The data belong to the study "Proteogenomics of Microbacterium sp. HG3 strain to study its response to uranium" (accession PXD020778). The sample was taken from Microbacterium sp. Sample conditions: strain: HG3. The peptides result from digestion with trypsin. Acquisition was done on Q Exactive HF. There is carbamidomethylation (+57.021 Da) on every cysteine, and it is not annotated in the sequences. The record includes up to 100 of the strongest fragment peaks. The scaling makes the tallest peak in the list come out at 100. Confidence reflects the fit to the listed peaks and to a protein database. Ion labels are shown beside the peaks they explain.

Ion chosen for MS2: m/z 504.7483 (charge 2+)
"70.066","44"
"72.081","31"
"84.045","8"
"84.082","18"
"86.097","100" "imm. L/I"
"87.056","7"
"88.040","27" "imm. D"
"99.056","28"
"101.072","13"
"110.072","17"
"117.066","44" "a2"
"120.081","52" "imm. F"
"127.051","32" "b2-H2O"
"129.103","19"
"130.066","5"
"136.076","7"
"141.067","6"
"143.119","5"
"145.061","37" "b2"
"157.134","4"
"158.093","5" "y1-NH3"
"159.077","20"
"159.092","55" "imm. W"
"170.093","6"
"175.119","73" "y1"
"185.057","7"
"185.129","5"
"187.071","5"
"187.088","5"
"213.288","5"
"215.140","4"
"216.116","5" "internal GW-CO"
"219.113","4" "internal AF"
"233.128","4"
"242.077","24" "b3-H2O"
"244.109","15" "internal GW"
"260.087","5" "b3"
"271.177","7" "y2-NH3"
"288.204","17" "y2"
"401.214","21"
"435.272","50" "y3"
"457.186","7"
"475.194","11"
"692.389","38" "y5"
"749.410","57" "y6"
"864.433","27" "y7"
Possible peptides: {"GSDGWAFLR": "very strong, 99%"}
Elemental formula: C46H65N13O13
Calculated monoisotopic mass: 1007.4825 Da
Intensity explained: 68%
Bond coverage: 6 of 8